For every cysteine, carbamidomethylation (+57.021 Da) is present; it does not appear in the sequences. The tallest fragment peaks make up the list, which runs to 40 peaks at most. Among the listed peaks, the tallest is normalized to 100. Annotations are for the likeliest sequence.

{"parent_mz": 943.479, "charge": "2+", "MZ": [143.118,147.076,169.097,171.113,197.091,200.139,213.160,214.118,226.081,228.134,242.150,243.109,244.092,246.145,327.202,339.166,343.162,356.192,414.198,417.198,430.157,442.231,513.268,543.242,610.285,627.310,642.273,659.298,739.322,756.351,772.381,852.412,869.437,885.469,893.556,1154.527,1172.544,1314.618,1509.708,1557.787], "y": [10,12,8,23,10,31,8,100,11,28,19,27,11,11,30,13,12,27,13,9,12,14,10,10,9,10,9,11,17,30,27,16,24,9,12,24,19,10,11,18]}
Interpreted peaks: 147.076 = y2 +AG | 246.145 = y3 +V | 214.118 = b2 +VN | 327.202 = b3 +I | 442.231 = b4 +D | 513.268 = b5 +A | 627.310 = b6 +N | 756.351 = b7 +E | 869.437 = b8 +L | 1172.544 = b11 +SSE | 228.134 = y3-18 | 197.091 = b2-17 | 610.285 = b6-17 | 739.322 = b7-17 | 852.412 = b8-17 | 1154.527 = b11-18 | 1509.708 = b14-18 | 143.118 = internal-VA-28 | 171.113 = internal-VA | 213.160 = internal-LV | 226.081 = internal-NE-18 | 242.150 = internal-LQ | 243.109 = internal-QN | 244.092 = internal-NE | 343.162 = internal-NID | 356.192 = internal-LQN | 414.198 = internal-NIDA | 417.198 = internal-ELSS | 430.157 = internal-DANE
Candidates:
1. VNIDANELSSELQNLVAG	99%
Modifications: none; Monoisotopic mass: 1884.9429 Da; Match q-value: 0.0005; Precursor neutral mass: 1884.943 Da

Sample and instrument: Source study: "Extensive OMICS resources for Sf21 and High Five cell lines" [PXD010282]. Species in the dataset: Spodoptera frugiperda and Trichoplusia ni. Experimental condition: strain: Sf21; material: cells; extract: tryptic peptides, high pH reversed-phase prefractionated; method: MaxQuant Andromeda peak list, HCD FTMS. The proteins underwent trypsin digestion. Multiply charged fragments may be listed at their singly charged m/z, since the data were charge-deconvoluted.